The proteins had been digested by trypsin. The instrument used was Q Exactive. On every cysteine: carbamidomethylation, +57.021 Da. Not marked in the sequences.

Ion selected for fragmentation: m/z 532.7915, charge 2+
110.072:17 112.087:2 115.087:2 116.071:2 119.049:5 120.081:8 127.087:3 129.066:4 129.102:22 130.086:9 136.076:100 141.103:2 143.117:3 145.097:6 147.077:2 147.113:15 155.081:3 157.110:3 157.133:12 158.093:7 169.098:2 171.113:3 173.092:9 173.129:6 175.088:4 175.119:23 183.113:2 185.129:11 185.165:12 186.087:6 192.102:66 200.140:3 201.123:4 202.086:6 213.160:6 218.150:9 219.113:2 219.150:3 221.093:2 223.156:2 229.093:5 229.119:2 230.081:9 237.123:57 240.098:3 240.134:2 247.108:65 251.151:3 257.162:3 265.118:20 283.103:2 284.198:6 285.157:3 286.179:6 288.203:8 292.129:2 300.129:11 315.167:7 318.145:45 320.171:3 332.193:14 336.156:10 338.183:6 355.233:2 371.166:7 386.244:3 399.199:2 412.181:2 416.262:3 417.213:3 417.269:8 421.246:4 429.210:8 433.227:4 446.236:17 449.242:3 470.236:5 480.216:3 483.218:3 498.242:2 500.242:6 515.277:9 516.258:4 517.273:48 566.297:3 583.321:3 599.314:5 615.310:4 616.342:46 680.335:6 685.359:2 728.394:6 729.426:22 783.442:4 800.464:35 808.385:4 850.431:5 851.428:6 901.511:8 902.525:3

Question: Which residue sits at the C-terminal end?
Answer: K, that is, lysine.

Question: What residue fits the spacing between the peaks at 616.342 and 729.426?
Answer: Delta = 113.084; match: leucine or isoleucine (L/I) (residue mass 113.084).

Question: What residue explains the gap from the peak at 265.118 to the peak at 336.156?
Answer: Peak-to-peak difference 71.038; matches alanine (A), residue mass 71.037.

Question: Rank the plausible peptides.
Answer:
  YTALVANNAK, probability 99%

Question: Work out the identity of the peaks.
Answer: 147.113 is y1 | 218.150 is y2 | 332.193 is y3 | 446.236 is y4 | 517.273 is y5 | 616.342 is y6 | 729.426 is y7 | 800.464 is y8 | 901.511 is y9 | 265.118 is b2 | 336.156 is b3 | 449.242 is b4 | 129.102 is y1-H2O | 130.086 is y1-NH3 | 200.140 is y2-H2O | 201.123 is y2-NH3 | 315.167 is y3-NH3 | 429.210 is y4-NH3 | 500.242 is y5-NH3 | 599.314 is y6-NH3 | 783.442 is y8-NH3 | 247.108 is b2-H2O | 318.145 is b3-H2O | 237.123 is a2 | 421.246 is a4 | 143.117 is internal VA-CO | 145.097 is internal TA-CO | 155.081 is internal TA-H2O | 157.133 is internal AL-CO | 158.093 is internal AN-CO | 171.113 is internal VA | 173.092 is internal TA | 185.129 is internal AL | 185.165 is internal LV-CO | 186.087 is internal AN | 213.160 is internal LV | 229.093 is internal NN | 284.198 is internal ALV | 285.157 is internal VAN | 286.179 is internal TAL | 300.129 is internal ANN | 355.233 is internal ALVA | 371.166 is internal ANNA | 399.199 is internal VANN | 136.076 is imm(Y)

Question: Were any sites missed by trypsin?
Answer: Zero missed sites.

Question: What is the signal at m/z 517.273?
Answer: What appears at m/z 517.273 is y5, namely the last 5 residues (ANNAK), charge 1+.